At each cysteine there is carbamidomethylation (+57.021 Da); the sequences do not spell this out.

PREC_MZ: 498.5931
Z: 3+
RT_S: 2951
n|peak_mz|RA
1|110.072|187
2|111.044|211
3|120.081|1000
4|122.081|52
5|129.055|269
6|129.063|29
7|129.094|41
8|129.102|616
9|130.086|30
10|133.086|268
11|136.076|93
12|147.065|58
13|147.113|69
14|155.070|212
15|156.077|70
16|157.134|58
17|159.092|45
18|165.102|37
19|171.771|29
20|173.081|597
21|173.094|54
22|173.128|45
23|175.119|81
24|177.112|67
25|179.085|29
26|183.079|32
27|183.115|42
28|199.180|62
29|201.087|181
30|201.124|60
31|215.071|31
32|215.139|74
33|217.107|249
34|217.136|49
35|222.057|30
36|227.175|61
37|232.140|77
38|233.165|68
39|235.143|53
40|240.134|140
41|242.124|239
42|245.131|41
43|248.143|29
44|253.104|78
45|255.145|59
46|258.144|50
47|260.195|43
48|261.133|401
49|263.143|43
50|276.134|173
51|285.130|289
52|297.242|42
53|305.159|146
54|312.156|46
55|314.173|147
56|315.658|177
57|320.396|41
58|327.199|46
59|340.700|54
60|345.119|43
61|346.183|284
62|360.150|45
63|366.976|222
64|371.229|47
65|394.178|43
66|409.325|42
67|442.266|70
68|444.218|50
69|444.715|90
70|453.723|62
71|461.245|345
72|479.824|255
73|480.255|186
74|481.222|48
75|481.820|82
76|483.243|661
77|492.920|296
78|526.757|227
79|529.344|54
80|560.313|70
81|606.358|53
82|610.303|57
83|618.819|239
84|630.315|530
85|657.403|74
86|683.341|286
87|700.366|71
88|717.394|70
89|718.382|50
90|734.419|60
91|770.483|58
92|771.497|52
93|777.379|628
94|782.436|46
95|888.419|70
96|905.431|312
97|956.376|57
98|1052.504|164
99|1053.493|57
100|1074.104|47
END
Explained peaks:
y1 175.119
y2 232.140
y3 346.183
y4 483.243
y4 2+ 242.124
y5 630.315
y5 2+ 315.658
y6 777.379
y7 905.431
y8 1052.504
y8 2+ 526.757
y10 2+ 618.819
y11 2+ 683.341
b2 258.144
b4 442.266
b6 717.394
y7-NH3 888.419
y10-NH3 2+ 610.303
b2-H2O 240.134
b3-NH3 312.156
b6-NH3 700.366
precursor-NH3 3+ 492.920
int EA 201.087
int FQ 276.134
int EAL 314.173
immonium H 110.072
immonium F 120.081
Candidate peptides:
1. KEALFQFFHNGR - very strong
Modifications: none
Chemical formula: C70H100N20O17
Monoisotopic mass: 1492.7575 Da
Bonds covered: 10 of 11
Protein's organism: Homo sapiens
Residues the ladder does not order: A3-L4

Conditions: Species: Homo sapiens. The fragments were produced by HCD.